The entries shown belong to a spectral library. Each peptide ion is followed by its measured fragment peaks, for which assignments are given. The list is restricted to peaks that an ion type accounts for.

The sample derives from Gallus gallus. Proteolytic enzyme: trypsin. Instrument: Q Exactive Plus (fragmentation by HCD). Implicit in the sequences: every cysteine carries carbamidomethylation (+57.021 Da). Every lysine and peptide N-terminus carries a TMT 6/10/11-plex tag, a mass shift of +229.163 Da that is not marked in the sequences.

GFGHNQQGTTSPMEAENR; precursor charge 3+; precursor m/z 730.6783
(101.071 10.50) (immonium Q) | (110.072 56.40) (immonium H) | (175.119 17.77) (y1) | (201.106 7.95) (int. PM-CO) | (229.100 6.92) (int. PM) |
(230.170 8.00) (intact tag) | (243.109 9.30) (int. NQ) | (272.135 8.94) (y2-NH3) | (289.162 31.62) (y2) | (314.673 57.62) (b4^2+) |
(358.143 9.28) (int. PME) | (362.687 6.69) (b5-H2O^2+) | (371.695 100.00) (b5^2+) | (406.266 7.39) (a2) | (418.204 6.84) (y3) |
(423.693 10.90) (y7^2+) | (426.719 8.05) (b6-H2O^2+) | (427.212 24.77) (b6-NH3^2+) | (434.260 12.67) (b2) | (435.724 71.09) (b6^2+) |
(489.241 27.49) (y4) | (499.754 24.15) (b7^2+) | (519.750 10.30) (b8-NH3^2+) | (528.265 15.58) (b8^2+) | (569.782 18.33) (b9-H2O^2+) |
(600.346 30.05) (a4) | (618.284 16.31) (y5) | (620.305 5.73) (b10-H2O^2+) | (628.340 45.02) (b4) | (742.383 33.98) (b5) |
(749.321 11.68) (y6) | (829.353 6.95) (y7-NH3) | (846.376 79.98) (y7) | (870.439 12.76) (b6) | (933.408 39.67) (y8) |
(1034.455 40.04) (y9) | (1135.505 17.32) (y10) | (1192.525 54.88) (y11) | (1303.561 10.77) (y12-NH3) | (1320.581 14.09) (y12)
Conf.: 99%

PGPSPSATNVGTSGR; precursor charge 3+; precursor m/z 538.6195
(112.087 3.09) (immonium R-NH3) | (155.081 3.10) (int. GP) | (157.097 9.05) (int. VG) | (158.092 9.50) (y1-NH3) | (167.081 14.40) (int. PS-H2O) |
(173.092 4.20) (int. AT) | (175.118 11.91) (y1) | (185.092 7.84) (int. PS) | (215.114 3.18) (y2-NH3) | (216.097 9.58) (int. TN) |
(230.170 14.78) (intact tag) | (302.146 9.69) (y3-NH3) | (319.170 6.84) (y3) | (339.165 8.64) (int. GPSP) | (384.243 37.84) (b2) |
(420.220 13.56) (y4) | (459.232 8.17) (y5-H2O) | (460.213 6.70) (y5-NH3) | (477.241 100.00) (y5) | (481.297 3.09) (b3) |
(540.332 24.46) (a4) | (550.318 24.95) (b4-H2O) | (568.328 97.17) (b4) | (576.309 34.84) (y6) | (673.329 8.70) (y7-NH3) |
(690.350 25.39) (y7) | (724.417 8.93) (a6) | (734.402 23.90) (b6-H2O) | (752.412 27.34) (b6) | (774.369 5.99) (y8-NH3) |
(791.396 15.56) (y8) | (795.452 9.78) (a7) | (805.432 4.56) (b7-H2O) | (823.451 17.87) (b7) | (844.423 3.23) (y9-H2O) |
(845.404 5.56) (y9-NH3) | (862.433 7.87) (y9) | (906.488 8.81) (b8-H2O) | (924.486 6.52) (b8) | (931.446 3.10) (y10-H2O) |
(932.442 6.26) (y10-NH3) | (949.465 7.67) (y10) | (1038.535 14.44) (b9)
Conf.: 99%